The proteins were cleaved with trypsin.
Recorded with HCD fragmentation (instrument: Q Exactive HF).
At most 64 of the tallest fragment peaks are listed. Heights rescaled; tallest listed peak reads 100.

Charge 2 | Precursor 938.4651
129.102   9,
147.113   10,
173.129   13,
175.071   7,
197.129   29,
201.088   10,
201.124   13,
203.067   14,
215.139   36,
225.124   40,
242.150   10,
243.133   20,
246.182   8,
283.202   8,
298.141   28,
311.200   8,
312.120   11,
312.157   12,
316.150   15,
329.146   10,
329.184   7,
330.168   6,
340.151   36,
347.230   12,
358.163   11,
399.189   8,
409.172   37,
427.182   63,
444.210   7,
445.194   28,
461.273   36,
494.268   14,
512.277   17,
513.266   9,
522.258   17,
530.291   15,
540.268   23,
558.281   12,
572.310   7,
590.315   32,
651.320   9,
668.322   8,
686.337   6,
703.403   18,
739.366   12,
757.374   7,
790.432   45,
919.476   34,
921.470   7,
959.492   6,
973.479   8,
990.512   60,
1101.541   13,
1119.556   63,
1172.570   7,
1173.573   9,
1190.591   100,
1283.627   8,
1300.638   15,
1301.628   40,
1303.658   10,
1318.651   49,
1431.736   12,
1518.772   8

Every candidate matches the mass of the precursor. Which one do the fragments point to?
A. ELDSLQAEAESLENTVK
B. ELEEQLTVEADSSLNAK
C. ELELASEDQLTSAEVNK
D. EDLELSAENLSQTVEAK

A fits best. Counting the matched b and y ions gives 20 for A, 2 for B, 2 for C and 3 for D.

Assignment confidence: firm
Peak assignments: y_1 +K 147.113, y_2 +V 246.182, y_3 +T 347.230, y_4 +N 461.273, y_5 +E 590.315, y_6 +L 703.403, y_7 +S 790.432, y_8 +E 919.476, y_9 +A 990.512, y_10 +E 1119.556, y_11 +A 1190.591, y_12 +Q 1318.651, y_13 +L 1431.736, y_14 +S 1518.772, b_2 +EL 243.133, b_3 +D 358.163, b_4 +S 445.194, b_5 +L 558.281, b_6 +Q 686.337, b_7 +A 757.374, y_1-H2O 129.102, y_5-H2O 572.310, y_9-NH3 973.479, y_10-H2O 1101.541, y_11-NH3 1173.573, y_12-H2O 1300.638, y_12-NH3 1301.628, y_12-NH3++ 651.320, b_2-H2O 225.124, b_3-H2O 340.151, b_4-H2O 427.182, b_5-H2O 540.268, b_6-H2O 668.322, b_7-H2O 739.366, a_2 215.139, a_3 330.168, SL-CO internal 173.129, DS-CO internal 175.071, AE internal 201.088, SL internal 201.124, DS internal 203.067, LQ internal 242.150, LDS-H2O internal 298.141, LDS internal 316.150, QAE internal 329.146, SLQ internal 329.184, DSLQ internal 444.210